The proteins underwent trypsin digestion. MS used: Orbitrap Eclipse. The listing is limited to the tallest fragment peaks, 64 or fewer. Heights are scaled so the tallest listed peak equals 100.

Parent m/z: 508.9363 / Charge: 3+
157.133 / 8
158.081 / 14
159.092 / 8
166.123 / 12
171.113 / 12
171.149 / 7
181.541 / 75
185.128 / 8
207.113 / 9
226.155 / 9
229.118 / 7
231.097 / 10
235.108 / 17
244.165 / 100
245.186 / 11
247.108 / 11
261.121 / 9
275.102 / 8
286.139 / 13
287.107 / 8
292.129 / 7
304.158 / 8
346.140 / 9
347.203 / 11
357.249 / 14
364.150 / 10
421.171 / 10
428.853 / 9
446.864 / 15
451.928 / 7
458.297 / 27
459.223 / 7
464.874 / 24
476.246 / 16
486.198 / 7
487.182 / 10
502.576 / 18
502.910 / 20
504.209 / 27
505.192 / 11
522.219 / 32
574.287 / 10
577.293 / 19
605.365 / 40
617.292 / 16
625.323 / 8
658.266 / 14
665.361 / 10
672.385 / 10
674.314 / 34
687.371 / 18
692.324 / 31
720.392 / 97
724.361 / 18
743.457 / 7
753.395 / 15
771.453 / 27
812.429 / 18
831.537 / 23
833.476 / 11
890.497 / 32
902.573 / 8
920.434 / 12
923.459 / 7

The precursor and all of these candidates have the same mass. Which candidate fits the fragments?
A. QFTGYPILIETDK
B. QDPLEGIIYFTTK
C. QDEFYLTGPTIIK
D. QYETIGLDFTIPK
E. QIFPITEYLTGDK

D
Matched b and y ions per candidate: 0 for A, 0 for B, 0 for C, 12 for D and 0 for E.

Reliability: 99%
Peak annotations: 171.113 is internal IG; 226.155 is y2-18; 229.118 is internal LD; 231.097 is internal ET; 244.165 is y2; 275.102 is b2-17; 286.139 is internal GLD; 292.129 is b2; 346.140 is internal DFT-18; 357.249 is y3; 364.150 is internal DFT; 421.171 is b3; 458.297 is y4; 504.209 is b4-18; 505.192 is b4-17; 522.219 is b4; 605.365 is y5; 617.292 is b5-18; 674.314 is b6-18; 692.324 is b6; 720.392 is y6; 833.476 is y7; 890.497 is y8; 920.434 is b8